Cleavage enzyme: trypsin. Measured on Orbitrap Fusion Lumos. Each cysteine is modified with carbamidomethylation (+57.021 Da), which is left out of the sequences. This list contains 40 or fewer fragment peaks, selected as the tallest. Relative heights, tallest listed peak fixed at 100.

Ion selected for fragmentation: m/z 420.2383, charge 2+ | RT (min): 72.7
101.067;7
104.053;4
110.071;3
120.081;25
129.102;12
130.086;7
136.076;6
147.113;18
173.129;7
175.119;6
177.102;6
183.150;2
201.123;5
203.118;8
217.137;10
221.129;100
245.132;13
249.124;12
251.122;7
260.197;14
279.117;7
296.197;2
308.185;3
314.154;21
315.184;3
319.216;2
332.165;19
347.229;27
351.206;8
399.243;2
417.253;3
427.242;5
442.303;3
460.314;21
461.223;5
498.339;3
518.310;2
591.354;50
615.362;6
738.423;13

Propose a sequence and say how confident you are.
TFMLSIK (99%)

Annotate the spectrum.
imm(M): 104.053
imm(F): 120.081
y1-H2O: 129.102
y1-NH3: 130.086
y1: 147.113
internal-LS-CO: 173.129
internal-LS: 201.123
internal-ML-CO: 217.137
a2: 221.129
internal-ML: 245.132
b2: 249.124
internal-FM-CO: 251.122
y2: 260.197
internal-FM: 279.117
internal-MLS-H2O: 314.154
internal-MLS: 332.165
y3: 347.229
y4-H2O: 442.303
y4: 460.314
y5: 591.354
y6: 738.423

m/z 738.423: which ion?
m/z 738.423, ion y6, the last 6 residues (FMLSIK), charge 1+.

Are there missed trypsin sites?
None.

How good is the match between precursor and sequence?
Computed m/z 420.2384, giving -0.3 ppm error.